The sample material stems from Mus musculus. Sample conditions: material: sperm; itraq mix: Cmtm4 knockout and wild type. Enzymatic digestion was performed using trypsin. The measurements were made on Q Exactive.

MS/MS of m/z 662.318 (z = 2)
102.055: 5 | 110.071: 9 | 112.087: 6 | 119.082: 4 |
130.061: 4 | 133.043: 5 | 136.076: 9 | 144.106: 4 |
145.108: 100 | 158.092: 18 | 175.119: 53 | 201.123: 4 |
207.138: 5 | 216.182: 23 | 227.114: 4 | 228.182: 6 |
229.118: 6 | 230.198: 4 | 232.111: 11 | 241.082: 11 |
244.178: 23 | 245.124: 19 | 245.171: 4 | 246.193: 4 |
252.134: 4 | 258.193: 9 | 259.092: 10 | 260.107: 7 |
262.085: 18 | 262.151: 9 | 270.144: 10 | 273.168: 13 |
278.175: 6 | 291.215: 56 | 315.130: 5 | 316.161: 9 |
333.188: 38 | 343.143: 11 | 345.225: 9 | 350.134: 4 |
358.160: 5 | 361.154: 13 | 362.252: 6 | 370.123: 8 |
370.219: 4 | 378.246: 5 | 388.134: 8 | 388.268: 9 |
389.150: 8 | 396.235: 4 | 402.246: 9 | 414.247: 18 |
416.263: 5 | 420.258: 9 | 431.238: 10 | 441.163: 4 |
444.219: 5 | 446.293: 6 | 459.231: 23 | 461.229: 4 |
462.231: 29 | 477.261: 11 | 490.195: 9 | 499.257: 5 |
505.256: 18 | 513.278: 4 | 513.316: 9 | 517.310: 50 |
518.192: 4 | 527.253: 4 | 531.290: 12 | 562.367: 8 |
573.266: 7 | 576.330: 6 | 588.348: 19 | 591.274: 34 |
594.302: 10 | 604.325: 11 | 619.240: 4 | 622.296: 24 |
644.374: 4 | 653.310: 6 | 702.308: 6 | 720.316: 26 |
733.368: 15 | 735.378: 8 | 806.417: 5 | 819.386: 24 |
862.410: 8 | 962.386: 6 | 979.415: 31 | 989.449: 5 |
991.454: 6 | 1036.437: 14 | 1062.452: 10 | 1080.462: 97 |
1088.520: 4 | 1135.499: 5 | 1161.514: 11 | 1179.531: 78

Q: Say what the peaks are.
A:
175.12: y1
262.15: y2
333.19: y3
462.23: y4
591.27: y5
720.32: y6
819.39: y7
979.42: y8
1080.46: y9
244.18: b1
345.23: b2
505.26: b3
604.33: b4
733.37: b5
862.41: b6
991.45: b7
158.09: y1-NH3
245.12: y2-NH3
316.16: y3-NH3
444.22: y4-H2O
573.27: y5-H2O
702.31: y6-H2O
962.39: y8-NH3
1062.45: y9-H2O
216.18: a1
477.26: a3
576.33: a4
653.31: parent-H2O++
201.12: int VE-CO
229.12: int VE
232.11: int C[Carbamidomethyl]V-CO
241.08: int EE-H2O
259.09: int EE
260.11: int C[Carbamidomethyl]V
262.09: int TC[Carbamidomethyl]
343.14: int TC[Carbamidomethyl]V-H2O
358.16: int VEE
361.15: int TC[Carbamidomethyl]V
370.12: int EEE-H2O
388.13: int EEE
389.15: int C[Carbamidomethyl]VE
490.20: int TC[Carbamidomethyl]VE
518.19: int C[Carbamidomethyl]VEE
102.06: imm(E)
112.09: imm(R-NH3)
133.04: imm(C(cam))
145.11: whole tag

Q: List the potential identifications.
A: [iTRAQ4plex]-VTC[Carbamidomethyl]VEEEASR
Est. probability: 99%
Not ruled out: none